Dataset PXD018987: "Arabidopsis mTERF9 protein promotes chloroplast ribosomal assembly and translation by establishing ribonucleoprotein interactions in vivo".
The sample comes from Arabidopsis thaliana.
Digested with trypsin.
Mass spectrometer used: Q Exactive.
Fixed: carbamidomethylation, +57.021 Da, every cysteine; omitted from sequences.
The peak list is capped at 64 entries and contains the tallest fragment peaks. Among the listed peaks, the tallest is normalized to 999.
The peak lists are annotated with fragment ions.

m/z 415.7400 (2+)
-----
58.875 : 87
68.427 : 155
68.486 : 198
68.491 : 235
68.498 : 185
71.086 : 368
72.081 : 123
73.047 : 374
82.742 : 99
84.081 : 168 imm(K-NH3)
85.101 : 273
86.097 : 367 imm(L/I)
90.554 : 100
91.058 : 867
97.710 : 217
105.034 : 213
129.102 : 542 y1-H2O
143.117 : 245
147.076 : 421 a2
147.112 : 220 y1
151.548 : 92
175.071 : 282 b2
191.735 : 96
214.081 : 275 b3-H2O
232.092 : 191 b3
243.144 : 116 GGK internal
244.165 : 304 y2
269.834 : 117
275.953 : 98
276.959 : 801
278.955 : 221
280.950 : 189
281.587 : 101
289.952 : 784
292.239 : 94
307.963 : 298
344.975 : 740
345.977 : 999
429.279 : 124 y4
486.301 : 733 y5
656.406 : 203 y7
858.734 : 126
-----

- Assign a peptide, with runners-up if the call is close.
  SSGIGGKPK
Certainty: confident
Not ruled out: nothing close

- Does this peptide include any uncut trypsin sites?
  Missed cleavages: none.

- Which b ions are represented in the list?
  b2 and b3.

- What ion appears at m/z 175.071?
  The peak at m/z 175.071 comes from b2, that is, the first 2 residues (SS), charge 1+.

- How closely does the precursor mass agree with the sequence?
  The mass error is -0.4 ppm, as the calculated m/z is 415.7402.